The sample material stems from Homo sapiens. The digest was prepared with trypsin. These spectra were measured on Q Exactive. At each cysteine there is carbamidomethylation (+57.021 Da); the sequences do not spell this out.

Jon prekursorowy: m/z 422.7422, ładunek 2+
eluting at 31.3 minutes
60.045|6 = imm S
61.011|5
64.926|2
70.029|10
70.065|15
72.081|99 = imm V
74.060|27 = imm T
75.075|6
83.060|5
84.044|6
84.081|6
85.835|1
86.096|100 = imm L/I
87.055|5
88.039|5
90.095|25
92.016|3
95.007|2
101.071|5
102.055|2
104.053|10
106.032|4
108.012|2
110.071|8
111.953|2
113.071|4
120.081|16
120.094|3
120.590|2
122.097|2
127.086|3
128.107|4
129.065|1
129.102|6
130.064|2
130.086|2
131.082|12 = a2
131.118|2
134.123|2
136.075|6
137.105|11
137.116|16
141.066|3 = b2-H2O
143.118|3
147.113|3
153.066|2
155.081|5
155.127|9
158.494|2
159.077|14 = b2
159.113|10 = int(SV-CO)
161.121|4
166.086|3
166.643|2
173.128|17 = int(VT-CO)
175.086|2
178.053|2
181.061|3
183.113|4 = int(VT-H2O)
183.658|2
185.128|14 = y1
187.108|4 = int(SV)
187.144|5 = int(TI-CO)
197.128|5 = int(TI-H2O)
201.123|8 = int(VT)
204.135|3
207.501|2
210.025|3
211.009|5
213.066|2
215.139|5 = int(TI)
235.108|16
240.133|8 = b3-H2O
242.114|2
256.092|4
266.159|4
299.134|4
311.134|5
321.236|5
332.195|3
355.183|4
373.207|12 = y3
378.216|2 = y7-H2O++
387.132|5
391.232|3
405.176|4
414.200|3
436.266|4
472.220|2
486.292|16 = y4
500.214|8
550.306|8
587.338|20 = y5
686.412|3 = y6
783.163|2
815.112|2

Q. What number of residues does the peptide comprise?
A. Its length is 8 residues.

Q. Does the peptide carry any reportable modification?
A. Yes; a heavy SILAC label on R8.

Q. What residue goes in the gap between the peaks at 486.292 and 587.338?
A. The spacing comes out at 101.046. That corresponds to threonine (T), residue mass 101.048.

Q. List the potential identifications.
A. ASVTITSR(+10) (confident, 99%)